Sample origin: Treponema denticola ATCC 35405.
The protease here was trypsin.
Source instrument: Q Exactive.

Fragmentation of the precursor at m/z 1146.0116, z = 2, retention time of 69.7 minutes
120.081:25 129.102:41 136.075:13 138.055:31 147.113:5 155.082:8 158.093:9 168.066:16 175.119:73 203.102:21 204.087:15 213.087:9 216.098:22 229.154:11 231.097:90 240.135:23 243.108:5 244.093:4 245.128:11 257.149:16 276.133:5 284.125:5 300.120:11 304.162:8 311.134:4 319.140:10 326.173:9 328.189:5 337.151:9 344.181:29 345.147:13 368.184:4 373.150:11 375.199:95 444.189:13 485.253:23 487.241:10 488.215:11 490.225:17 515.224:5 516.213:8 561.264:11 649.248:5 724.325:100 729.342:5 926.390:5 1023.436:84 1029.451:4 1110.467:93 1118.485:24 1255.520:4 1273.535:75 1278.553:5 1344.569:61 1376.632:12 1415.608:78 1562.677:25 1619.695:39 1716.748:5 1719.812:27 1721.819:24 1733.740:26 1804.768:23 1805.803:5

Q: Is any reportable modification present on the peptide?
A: Yes, as follows: methylation on E4.

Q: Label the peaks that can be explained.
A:
175.119 y1
304.162 y2
375.199 y3
490.225 y4
561.264 y5
724.325 y6
926.390 y8
1023.436 y9
1110.467 y10
1273.535 y11
1344.569 y12
1415.608 y13
1562.677 y14
1619.695 y15
1733.740 y16
1804.768 y17
231.097 b2
344.181 b3
487.241 b4
729.342 b7
158.093 y1-NH3
1255.520 y11-H2O
213.087 b2-H2O
326.173 b3-H2O
203.102 a2
229.154 IE(+14.02)-CO internal
243.108 ANG internal
257.149 IE(+14.02) internal
276.133 GFA internal
300.120 PSD internal
319.140 NGF internal
328.189 IE(+14.02)A internal
649.248 PSDYAD internal
120.081 Imm-F
136.075 Imm-Y

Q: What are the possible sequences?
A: TEIE(+14.02)ANGFAAYSPSDYADAER (prob. 90%)

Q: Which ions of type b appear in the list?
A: b2, b3, b4 and b7.

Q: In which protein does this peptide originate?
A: Treponemal membrane protein, putative (TDE_2432, Q73JI6), residues 146 to 166.

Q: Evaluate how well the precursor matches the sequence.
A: Theoretical m/z = 1146.0086, thus error = +2.6 ppm.